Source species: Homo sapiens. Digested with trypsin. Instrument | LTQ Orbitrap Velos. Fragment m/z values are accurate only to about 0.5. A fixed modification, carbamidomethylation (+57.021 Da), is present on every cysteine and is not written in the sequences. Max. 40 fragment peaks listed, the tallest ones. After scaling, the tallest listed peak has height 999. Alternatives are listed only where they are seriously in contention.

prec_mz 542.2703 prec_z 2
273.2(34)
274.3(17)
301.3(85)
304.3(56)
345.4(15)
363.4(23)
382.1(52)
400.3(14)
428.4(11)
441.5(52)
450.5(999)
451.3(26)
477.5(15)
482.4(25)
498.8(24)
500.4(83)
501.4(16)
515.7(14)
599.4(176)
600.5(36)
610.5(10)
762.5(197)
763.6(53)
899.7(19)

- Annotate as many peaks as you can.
  363.4 → y3
500.4 → y4
599.4 → y5
762.5 → y6
450.5 → y7++
498.8 → y8++
482.4 → y4-H2O
441.5 → y7-H2O++
304.3 → b3-H2O
501.4 → y4 M+1
600.5 → y5 M+1
763.6 → y6 M+1

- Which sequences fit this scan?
  SPHYVHSTR
Assignment confidence: near certain, 99%